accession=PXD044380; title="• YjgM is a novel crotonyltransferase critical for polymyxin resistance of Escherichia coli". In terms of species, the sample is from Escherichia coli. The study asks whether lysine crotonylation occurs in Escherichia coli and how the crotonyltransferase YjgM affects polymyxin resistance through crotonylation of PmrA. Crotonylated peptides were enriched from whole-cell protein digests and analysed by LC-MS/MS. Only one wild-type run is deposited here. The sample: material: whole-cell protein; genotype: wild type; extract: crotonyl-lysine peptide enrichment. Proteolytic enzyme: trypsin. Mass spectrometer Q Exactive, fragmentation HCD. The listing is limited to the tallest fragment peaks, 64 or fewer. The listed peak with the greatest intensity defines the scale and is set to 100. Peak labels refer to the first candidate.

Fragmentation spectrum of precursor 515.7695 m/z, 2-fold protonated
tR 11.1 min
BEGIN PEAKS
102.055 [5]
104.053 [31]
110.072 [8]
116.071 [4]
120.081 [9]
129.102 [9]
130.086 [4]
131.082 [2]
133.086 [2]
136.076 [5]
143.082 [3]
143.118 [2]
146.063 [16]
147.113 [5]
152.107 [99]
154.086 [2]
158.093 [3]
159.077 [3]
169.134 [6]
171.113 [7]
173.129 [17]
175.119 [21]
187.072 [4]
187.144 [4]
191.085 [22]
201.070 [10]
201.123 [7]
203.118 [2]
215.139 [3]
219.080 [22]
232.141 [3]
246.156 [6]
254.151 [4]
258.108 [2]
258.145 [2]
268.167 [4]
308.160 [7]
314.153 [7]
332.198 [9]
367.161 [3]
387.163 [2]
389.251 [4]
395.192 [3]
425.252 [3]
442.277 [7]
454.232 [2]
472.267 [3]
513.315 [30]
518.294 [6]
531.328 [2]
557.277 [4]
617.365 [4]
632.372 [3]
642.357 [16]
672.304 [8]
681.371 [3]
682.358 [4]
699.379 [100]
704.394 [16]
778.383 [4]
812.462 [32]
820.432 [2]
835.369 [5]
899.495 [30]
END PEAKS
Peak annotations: 175.119: y_1, 246.156: y_2, 442.277: y_3, 513.315: y_4, 642.357: y_5, 699.379: y_6, 812.462: y_7, 899.495: y_8, 219.080: b_2, 158.093: y_1-NH3, 425.252: y_3-NH3, 681.371: y_6-H2O, 682.358: y_6-NH3, 201.070: b_2-H2O, 314.153: b_3-H2O, 191.085: a_2, 143.118: int. IG-CO, 159.077: int. GE-CO, 171.113: int. IG, 173.129: int. SI-CO, 187.072: int. GE, 201.123: int. SI, 258.108: int. GEA, 258.145: int. SIG, 268.167: int. AK(+68.03), 454.232: int. GEAK(+68.03), 102.055: Imm-E, 104.053: Imm-M
Likeliest peptide: MSIGEAK(+68.03)AR
Confidence: 0.99
Elemental formula: C43H75N13O14S; Monoisotopic mass: 1029.5277 Da; Precursor error: -3.2 ppm; Backbone bonds with an ion: 8 of 8; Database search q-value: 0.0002; Protein: RNA polymerase sigma factor RpoD (rpoD, P00579); Taxon: Escherichia coli; Observed mass: 1029.524 Da; Residues whose order the peaks leave open: none